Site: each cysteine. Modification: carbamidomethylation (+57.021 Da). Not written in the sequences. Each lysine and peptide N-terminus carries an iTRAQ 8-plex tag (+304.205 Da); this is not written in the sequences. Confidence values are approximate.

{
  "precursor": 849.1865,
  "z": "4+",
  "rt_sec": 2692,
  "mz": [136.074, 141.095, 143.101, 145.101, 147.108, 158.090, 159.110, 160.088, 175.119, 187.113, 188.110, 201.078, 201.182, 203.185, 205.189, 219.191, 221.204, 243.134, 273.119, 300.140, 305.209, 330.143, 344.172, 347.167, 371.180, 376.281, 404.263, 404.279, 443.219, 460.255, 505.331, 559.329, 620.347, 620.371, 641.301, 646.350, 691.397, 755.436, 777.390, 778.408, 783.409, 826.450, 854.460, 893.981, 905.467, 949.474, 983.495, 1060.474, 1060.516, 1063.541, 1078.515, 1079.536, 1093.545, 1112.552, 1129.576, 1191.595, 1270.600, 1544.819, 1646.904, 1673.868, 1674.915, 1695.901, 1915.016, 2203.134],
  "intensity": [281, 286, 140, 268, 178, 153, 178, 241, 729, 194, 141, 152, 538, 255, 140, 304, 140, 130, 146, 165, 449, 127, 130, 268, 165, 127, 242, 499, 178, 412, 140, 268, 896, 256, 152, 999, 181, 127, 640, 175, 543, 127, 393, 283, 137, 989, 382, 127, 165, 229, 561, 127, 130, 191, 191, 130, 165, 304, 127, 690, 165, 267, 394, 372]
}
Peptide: VTDYAEEKEIQSSNLETAMSVIGDR
Confidence: 0.99
Modified residues: only the fixed ones
Chemical formula: C130[13C]14H237N37[15N]2O52S
Share of listed intensity explained: 65%
Bond coverage: 20 of 24
Fragment annotation: {"immonium Y": 136.074, "y1-NH3": 158.090, "y1": 175.119, "int. EI": 243.134, "y2-NH3": 273.119, "cleaved tag": 305.209, "y3-NH3": 330.143, "y3": 347.167, "a1": 376.281, "b1": 404.279, "y4-NH3": 443.219, "y4": 460.255, "b2": 505.331, "y5": 559.329, "b3": 620.347, "y6": 646.350, "y7": 777.390, "b4": 783.409, "b5": 854.460, "b10++": 893.981, "y9": 949.474, "b6": 983.495, "y10-H2O": 1060.516, "y10": 1078.515, "b14-NH3++": 1093.545, "b7": 1112.552, "y11": 1191.595, "b8": 1544.819, "b9": 1673.868, "b11": 1915.016, "b14": 2203.134}

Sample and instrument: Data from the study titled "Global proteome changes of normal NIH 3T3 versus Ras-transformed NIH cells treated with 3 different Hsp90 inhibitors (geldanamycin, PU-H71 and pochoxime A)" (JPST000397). In terms of species, the sample is from Mus musculus. The sample: material: cultured fibroblast cells; time: 24 h treatment; medium: DMEM with 10% fetal bovine serum; mixed in run: normal NIH-3T3 and Ras-transformed NIH-3T3 cells treated with vehicle (DMSO), geldanamycin, PU-H71 or pochoxime A. Cleavage enzyme: trypsin. Note that the instrument was TripleTOF 5600.